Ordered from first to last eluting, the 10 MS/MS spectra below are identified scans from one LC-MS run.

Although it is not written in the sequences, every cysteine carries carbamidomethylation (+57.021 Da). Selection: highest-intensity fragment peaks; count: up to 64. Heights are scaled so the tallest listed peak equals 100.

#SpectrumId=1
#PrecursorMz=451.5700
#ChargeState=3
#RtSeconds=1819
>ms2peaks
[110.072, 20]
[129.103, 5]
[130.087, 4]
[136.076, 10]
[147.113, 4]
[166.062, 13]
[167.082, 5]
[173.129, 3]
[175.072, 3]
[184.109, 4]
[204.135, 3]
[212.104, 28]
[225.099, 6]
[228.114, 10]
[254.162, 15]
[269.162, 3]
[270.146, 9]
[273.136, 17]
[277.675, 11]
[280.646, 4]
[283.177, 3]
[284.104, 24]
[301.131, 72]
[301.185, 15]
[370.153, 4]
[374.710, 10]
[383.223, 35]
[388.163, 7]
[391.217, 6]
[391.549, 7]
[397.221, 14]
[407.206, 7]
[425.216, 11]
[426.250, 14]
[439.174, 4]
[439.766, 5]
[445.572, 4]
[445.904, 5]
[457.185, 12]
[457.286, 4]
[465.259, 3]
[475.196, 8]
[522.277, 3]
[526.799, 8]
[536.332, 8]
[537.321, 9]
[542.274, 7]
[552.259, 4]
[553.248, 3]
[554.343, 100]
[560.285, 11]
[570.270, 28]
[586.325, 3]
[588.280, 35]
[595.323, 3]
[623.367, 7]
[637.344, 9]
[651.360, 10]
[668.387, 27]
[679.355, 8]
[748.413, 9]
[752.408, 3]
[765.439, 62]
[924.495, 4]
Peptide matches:
1) YHSSLPNPRPGK 90%
Elemental formula: C60H93N19O17; Precursor mass error: -8.5 ppm
Matched peaks: y5 (554.343), b2 (301.131), y7 (765.439), y7 2+ (383.223), b5 (588.280), b5-H2O (570.270), internal PN (212.104), y6 (668.387), immonium H (110.072), a2 (273.136), y3 (301.185), internal PR (254.162), y11 3+ (397.221), b4-H2O (457.185), internal HSSL (425.216), y5 2+ (277.675), a5 (560.285), y6-NH3 (651.360), y7-NH3 2+ (374.710), immonium Y (136.076), y7-NH3 (748.413), y5-NH3 (537.321), y10 2+ (526.799), b4 (475.196), b3 (388.163), internal HS (225.099), precursor-NH3 3+ (445.904), y1-H2O (129.103), y8 2+ (439.766), internal PN-CO (184.109), y4 (457.286), b3-H2O (370.153), y1 (147.113), y1-NH3 (130.087), precursor-H2O 3+ (445.572), y11 2+ (595.323), internal SS (175.072), y5-NH3 2+ (269.162), y3-H2O (283.177), internal PNPR (465.259), y2 (204.135), y11-H2O 2+ (586.325)

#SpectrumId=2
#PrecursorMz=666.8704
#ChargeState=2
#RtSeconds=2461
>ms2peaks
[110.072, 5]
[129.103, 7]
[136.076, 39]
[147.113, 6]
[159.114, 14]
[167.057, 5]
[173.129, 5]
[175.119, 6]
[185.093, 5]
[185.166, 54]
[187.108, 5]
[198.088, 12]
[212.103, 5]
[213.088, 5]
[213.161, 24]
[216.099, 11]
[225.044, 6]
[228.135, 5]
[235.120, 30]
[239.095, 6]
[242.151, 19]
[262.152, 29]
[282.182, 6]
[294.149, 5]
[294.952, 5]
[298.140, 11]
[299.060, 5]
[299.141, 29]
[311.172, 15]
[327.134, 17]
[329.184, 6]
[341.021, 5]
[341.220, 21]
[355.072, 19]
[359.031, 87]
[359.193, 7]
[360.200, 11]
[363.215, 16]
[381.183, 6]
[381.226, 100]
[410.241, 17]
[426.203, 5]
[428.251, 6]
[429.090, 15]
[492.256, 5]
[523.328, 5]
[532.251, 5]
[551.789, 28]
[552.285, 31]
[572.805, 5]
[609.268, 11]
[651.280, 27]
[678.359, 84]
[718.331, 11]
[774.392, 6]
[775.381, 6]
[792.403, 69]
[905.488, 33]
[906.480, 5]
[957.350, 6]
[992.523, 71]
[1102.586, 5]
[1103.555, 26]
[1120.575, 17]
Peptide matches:
1) VLQSINPAEPHK 99%
Elemental formula: C59H97N17O18; Precursor mass error: +4.9 ppm
Matched peaks: y3 (381.226), y6 (678.359), y9 (992.523), y7 (792.403), a2 (185.166), y8 (905.488), internal PH (235.120), y10-H2O 2+ (551.789), y10-NH3 (1103.555), b2 (213.161), b3 (341.220), internal LQ (242.151), b4-H2O (410.241), y10 (1120.575), y3-H2O (363.215), internal LQS-H2O (311.172), internal QS-H2O (198.088), internal PAE (298.140), internal QS (216.099), y1-H2O (129.103), y7-NH3 (775.381), b4 (428.251), y1 (147.113), y7-H2O (774.392), internal LQS (329.184), internal NP (212.103), internal IN (228.135), y4-H2O (492.256), immonium H (110.072), internal PAEPH (532.251), b5-H2O (523.328)

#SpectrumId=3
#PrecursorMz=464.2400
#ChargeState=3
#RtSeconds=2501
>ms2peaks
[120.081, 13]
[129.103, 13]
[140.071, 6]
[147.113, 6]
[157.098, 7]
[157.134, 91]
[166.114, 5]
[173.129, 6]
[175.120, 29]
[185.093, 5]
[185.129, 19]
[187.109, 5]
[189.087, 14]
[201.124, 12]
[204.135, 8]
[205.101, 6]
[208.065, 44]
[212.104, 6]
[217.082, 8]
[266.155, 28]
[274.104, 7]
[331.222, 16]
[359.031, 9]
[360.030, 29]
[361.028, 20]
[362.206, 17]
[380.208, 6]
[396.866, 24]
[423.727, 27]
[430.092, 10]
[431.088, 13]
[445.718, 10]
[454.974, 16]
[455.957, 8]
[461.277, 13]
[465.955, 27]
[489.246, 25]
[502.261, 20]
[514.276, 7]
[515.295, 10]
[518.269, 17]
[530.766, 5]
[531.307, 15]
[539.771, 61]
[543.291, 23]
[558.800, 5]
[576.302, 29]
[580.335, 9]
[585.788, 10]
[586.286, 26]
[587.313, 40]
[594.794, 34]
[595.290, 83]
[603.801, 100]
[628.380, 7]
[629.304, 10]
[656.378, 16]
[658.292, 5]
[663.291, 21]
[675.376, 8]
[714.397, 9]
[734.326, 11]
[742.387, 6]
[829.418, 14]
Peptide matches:
1) AIQTMSLDAERR 90%
Elemental formula: C56H99N19O20S; Precursor mass error: -3.8 ppm
Matched peaks: y10 2+ (603.801), a2 (157.134), y10-NH3 2+ (595.290), y9 2+ (539.771), y10-H2O 2+ (594.794), y1 (175.120), y4 2+ (266.155), y7 2+ (423.727), y8 2+ (489.246), b2 (185.129), y2 (331.222), y4 (531.307), y7-NH3 (829.418), internal SL (201.124), y5-NH3 (629.304), y4-NH3 (514.276), y6 2+ (380.208), internal SL-CO (173.129), y6-NH3 (742.387), y9-H2O 2+ (530.766), y2 2+ (166.114)

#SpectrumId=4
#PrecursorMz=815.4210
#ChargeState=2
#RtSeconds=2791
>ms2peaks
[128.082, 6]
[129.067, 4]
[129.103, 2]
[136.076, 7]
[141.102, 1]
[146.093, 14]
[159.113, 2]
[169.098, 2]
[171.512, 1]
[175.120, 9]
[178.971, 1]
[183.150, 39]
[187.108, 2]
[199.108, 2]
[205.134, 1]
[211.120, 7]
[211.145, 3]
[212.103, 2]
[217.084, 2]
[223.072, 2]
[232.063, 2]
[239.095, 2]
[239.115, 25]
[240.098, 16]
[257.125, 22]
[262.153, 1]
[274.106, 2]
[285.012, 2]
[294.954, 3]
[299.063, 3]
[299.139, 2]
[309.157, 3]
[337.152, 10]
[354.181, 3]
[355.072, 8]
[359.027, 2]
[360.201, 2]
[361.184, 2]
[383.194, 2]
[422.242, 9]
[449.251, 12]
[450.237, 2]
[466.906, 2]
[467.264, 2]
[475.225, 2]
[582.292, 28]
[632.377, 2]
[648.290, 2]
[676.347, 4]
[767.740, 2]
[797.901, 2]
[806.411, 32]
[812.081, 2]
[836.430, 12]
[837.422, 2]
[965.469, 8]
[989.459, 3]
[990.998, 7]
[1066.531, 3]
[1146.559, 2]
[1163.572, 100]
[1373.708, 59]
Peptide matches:
1) QQPIPTETFQVADR 99%
Elemental formula: C71H112N20O24; Precursor mass error: +7.1 ppm
Matched peaks: y10 (1163.572), y12 (1373.708), internal PI-CO (183.150), precursor-H2O 2+ (806.411), y10 2+ (582.292), b2-H2O (239.115), b2 (257.125), b2-NH3 (240.098), y7 (836.430), b4-H2O (449.251), b3-NH3 (337.152), y1 (175.120), y8 (965.469), b3 (354.181), internal PI (211.145), y9 (1066.531), b4 (467.264), y10-NH3 (1146.559), y3 (361.184), internal PT (199.108), b4-NH3 (450.237)

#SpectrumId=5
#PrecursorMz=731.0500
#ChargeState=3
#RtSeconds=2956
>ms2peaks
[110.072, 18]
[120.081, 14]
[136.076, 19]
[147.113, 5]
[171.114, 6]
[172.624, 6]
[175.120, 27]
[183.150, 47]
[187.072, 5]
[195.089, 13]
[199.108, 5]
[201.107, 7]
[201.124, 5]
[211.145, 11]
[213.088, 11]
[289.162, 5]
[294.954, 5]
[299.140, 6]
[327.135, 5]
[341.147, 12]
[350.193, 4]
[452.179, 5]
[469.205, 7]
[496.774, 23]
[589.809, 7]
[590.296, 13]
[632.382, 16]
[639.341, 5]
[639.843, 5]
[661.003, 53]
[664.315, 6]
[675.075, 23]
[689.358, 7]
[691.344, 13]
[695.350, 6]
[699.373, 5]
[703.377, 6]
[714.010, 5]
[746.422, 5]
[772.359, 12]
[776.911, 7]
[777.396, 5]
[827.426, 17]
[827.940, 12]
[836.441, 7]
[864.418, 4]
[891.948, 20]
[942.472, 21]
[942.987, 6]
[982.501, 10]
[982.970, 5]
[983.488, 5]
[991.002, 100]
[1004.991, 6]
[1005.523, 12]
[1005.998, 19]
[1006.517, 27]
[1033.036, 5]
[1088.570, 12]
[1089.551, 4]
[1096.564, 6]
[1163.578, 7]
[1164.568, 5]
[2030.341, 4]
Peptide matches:
1) PIPTETFQVADRHPEVAQR 99%
Elemental formula: C96H151N29O30; Precursor mass error: +4.6 ppm
Matched peaks: y17 2+ (991.002), y17 3+ (661.003), a2 (183.150), y1 (175.120), y8 2+ (496.774), y16 2+ (942.472), y15 2+ (891.948), immonium H (110.072), y14 2+ (827.426), immonium F (120.081), b2 (211.145), y17-NH3 2+ (982.501), y13 2+ (776.911), y10 2+ (589.809), y7 (836.441), internal VA (171.114), y12 2+ (703.377), internal PT (199.108), internal AD (187.072), b6 (639.341), y6 (699.373), y9-H2O (1089.551), y6 2+ (350.193)

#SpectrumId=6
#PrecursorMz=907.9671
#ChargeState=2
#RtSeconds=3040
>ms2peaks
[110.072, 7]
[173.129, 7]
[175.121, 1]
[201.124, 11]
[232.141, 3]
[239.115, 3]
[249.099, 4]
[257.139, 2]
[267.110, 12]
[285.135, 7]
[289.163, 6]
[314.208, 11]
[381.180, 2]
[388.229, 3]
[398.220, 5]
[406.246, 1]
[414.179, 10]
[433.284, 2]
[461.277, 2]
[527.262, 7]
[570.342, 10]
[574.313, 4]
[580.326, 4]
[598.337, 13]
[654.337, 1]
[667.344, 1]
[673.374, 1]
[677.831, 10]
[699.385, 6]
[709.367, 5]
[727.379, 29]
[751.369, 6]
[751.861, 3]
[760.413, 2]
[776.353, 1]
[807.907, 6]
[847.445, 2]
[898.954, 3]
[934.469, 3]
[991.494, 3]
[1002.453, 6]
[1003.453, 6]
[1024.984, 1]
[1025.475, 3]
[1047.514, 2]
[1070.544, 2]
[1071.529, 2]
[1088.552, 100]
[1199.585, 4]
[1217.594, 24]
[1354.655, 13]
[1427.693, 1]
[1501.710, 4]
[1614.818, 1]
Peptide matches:
1) TVLFHEPGSSSVWVGGR 99%
Elemental formula: C82H123N23O24; Precursor mass error: +4.7 ppm
Matched peaks: y11 (1088.552), b6 (727.379), y12 (1217.594), y13 (1354.655), b5 (598.337), internal HE (267.110), b2 (201.124), b3 (314.208), a5 (570.342), y13 2+ (677.831), internal FHE (414.179), internal FH (285.135), a2 (173.129), immonium H (110.072), internal LFHE (527.262), a6 (699.385), y15 2+ (807.907), y14 2+ (751.369), y3 (289.163), b6-H2O (709.367), internal LFH (398.220), y12-H2O (1199.585), y5 (574.313), y14 (1501.710), b5-H2O (580.326), internal HE-H2O (249.099), internal HE-CO (239.115), precursor-H2O 2+ (898.954), y10 (991.494), y2 (232.141), y4 (388.229), y9 (934.469), internal FH-CO (257.139), y11-NH3 (1071.529), b4 (461.277), y8 (847.445), y7 (760.413), y11-H2O (1070.544), a4 (433.284), y6 (673.374), y1 (175.121), b13 (1427.693), y15 (1614.818)

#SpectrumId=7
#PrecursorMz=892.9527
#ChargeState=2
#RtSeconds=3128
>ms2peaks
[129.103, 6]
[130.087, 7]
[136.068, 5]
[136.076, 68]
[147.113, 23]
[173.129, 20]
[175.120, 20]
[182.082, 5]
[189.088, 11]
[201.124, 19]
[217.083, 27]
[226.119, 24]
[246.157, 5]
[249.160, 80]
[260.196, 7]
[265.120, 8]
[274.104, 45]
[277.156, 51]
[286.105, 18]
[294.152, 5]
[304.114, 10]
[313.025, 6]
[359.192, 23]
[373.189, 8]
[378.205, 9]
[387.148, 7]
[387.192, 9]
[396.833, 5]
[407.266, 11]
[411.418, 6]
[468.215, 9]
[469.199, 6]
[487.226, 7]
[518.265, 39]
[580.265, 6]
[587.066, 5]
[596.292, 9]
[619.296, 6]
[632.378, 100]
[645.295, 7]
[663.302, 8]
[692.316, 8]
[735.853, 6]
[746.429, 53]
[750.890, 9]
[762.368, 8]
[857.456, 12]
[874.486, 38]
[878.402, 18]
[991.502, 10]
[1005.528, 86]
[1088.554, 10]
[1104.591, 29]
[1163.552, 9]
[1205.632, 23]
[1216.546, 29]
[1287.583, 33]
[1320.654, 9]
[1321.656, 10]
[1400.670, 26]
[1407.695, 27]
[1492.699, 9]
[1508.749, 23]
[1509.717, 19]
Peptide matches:
1) LYTSDTVMQNPQFIK 99%
Elemental formula: C80H125N19O25S; Precursor mass error: +5.2 ppm
Matched peaks: y5 (632.378), y8 (1005.528), a2 (249.160), immonium Y (136.076), y6 (746.429), b2 (277.156), y7 (874.486), y9 (1104.591), internal DT (217.083), y12 (1407.695), internal PQ (226.119), y1 (147.113), y10 (1205.632), y13 (1508.749), internal TV-CO (173.129), internal TV (201.124), internal TSD-H2O (286.105), y7-NH3 (857.456), internal TS (189.088), y3 (407.266), y11 isotope (1321.656), internal TSD (304.114), b3 (378.205), y11 (1320.654), b6-H2O (663.302), internal PQF (373.189), b7-H2O (762.368), internal YT (265.120), y2 (260.196), y1-NH3 (130.087), b5 (580.265), y1-H2O (129.103)

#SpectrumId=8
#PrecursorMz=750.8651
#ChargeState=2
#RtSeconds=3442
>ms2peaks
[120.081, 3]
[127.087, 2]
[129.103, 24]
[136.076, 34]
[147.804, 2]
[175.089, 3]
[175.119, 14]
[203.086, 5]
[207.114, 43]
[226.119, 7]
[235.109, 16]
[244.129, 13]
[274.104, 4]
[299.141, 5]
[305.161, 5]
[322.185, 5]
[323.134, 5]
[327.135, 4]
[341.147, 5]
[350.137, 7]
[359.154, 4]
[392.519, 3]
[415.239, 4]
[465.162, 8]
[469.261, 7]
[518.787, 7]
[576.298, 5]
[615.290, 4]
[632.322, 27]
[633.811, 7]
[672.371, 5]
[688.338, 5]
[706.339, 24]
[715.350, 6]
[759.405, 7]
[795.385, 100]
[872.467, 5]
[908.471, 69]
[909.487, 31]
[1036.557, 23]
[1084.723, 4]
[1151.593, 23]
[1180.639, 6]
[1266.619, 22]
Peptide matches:
1) AYDDKIYYFFR 99%
Elemental formula: C74H97N15O19; Precursor mass error: +4.7 ppm
Matched peaks: y5 (795.385), y6 (908.471), a2 (207.114), immonium Y (136.076), y4 (632.322), b6 (706.339), y7 (1036.557), y8 (1151.593), y9 (1266.619), b2 (235.109), y1 (175.119), internal DK (244.129), b4 (465.162), y9 2+ (633.811), y7 2+ (518.787), b3 (350.137), y3 (469.261), y10 2+ (715.350), internal YY-CO (299.141), y2 (322.185), y8 2+ (576.298), b6-H2O (688.338), y2-NH3 (305.161), y4-NH3 (615.290), internal DDK (359.154), internal YY (327.135), immonium F (120.081)

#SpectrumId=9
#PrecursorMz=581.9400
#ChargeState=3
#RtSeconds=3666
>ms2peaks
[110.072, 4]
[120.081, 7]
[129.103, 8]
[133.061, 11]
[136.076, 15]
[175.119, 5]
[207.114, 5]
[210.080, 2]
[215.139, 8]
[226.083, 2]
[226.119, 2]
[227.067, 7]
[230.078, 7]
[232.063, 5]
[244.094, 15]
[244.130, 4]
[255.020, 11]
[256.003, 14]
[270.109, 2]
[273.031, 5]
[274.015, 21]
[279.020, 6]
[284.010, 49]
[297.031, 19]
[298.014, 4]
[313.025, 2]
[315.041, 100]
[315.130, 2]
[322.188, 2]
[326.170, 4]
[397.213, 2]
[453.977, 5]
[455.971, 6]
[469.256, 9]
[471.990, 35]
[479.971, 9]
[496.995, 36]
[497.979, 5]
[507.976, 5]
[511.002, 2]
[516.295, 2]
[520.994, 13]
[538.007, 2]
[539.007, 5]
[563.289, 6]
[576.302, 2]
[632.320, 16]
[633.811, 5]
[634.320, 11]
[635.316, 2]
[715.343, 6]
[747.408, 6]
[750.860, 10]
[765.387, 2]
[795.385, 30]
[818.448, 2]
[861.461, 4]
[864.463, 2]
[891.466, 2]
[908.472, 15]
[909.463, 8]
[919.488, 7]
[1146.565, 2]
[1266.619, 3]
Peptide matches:
1) DQAYDDKIYYFFR 99%
Elemental formula: C83H110N18O24; Precursor mass error: +2.4 ppm
Matched peaks: y5 (795.385), y4 (632.320), b2 (244.094), immonium Y (136.076), y6 (908.472), y11 2+ (750.860), y3 (469.256), b2-NH3 (227.067), immonium F (120.081), y10 2+ (715.343), y1 (175.119), y9 2+ (633.811), y9 (1266.619), b3 (315.130), y2 (322.188), b2-H2O (226.083), y8 2+ (576.302)

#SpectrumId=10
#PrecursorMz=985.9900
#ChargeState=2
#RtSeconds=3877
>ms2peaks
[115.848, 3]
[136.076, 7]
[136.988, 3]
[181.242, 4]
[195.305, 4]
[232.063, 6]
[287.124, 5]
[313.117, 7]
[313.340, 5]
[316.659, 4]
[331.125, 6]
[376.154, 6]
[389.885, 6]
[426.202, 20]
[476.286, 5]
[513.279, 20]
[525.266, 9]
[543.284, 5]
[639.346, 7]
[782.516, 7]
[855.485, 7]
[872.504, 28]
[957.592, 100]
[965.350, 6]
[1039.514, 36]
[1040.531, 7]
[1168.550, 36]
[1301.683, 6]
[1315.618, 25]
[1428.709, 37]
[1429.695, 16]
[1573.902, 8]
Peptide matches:
1) ENSLVLFEGDEVYSTIR 90%
Elemental formula: C87H135N21O31; Precursor mass error: +1.1 ppm
Matched peaks: y12 (1428.709), y9 (1039.514), y10 (1168.550), y11 (1315.618), b4-H2O (426.202), b5-H2O (525.266), immonium Y (136.076), y5 (639.346), b3-H2O (313.117), b3 (331.125), b5 (543.284), y4 (476.286)

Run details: Species: Homo sapiens. The method of fragmentation was HCD.